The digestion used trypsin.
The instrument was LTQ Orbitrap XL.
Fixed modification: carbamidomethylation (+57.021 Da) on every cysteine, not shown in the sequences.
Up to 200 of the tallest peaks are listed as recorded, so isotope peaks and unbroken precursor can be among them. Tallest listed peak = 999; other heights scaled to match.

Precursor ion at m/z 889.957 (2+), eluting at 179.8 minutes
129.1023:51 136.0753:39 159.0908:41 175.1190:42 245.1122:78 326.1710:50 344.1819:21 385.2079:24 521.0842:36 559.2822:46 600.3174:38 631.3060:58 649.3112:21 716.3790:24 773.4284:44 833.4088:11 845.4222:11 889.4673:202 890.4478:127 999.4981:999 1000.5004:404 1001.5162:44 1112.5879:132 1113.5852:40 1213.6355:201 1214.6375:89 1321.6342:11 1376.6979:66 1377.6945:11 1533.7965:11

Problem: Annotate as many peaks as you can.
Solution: 136.0753 is immonium Y, 159.0908 is immonium W, 175.1190 is y1, 385.2079 is b4-H2O, 649.3112 is b6-H2O, 716.3790 is y5, 833.4088 is y14 2+, 845.4222 is y6, 999.4981 is y8, 1000.5004 is y8 M+1, 1112.5879 is y9, 1113.5852 is y9 M+1, 1213.6355 is y10, 1214.6375 is y10 M+1, 1376.6979 is y11, 1377.6945 is y11 M+1

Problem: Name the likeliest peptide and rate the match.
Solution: LSTTYTLPGELNQWR (0.99)